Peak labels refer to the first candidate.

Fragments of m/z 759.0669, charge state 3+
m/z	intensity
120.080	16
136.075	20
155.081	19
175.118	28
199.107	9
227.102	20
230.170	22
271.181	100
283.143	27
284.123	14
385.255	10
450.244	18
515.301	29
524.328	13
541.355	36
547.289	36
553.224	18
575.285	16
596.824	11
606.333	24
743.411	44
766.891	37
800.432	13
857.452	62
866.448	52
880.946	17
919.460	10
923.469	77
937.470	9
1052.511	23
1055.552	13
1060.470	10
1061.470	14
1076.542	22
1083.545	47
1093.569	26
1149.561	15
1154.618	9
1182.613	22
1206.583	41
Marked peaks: 155.081 is internal-GP, 175.118 is y1+, 199.107 is internal-PE-CO, 227.102 is internal-PE, 230.170 is cleaved tag, 271.181 is y4++, 284.123 is internal-GPE, 515.301 is b3+, 524.328 is y4-NH3+, 541.355 is y4+, 547.289 is y10++, 553.224 is internal-PGGPED, 596.824 is y11++, 743.411 is b5+, 766.891 is y15++, 800.432 is b6+, 857.452 is b7+, 880.946 is y17++, 937.470 is b8-NH3+, 1055.552 is a9+, 1076.542 is y10-NH3+, 1083.545 is b9+, 1093.569 is y10+, 1154.618 is a10+, 1182.613 is b10+
Suggested sequence: [+229.1629]-GLDLN[+0.9840]GGPEVPGGPEDPLRR [0.90]
Molecular formula: C95[13C]4H160N27[15N]O33 | Precursor mass error: -0.8 ppm | Matched intensity: 64% | Bond coverage: 8 of 19 | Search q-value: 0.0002 | Measured neutral mass: 2274.179 Da | Residues whose order the peaks leave open: G1-D3, L4-N5, P8-E9, P11-D16, P17-R19

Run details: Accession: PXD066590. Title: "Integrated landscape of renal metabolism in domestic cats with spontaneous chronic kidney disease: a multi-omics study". The analysed material came from Felis catus. The study profiles metabolic reprogramming in the kidneys of domestic cats with spontaneous chronic kidney disease, comparing healthy controls, early-stage (IRIS 1/2) and late-stage (IRIS 3/4) CKD. Renal cortex and medulla proteomes were measured with TMT 6-plex multiplexing, with pooled reference channels in every set, alongside serum metabolomics and tissue RNA-seq. Conditions of this sample: material: kidney cortex. The protease used was trypsin. Data acquired on Orbitrap Fusion Lumos.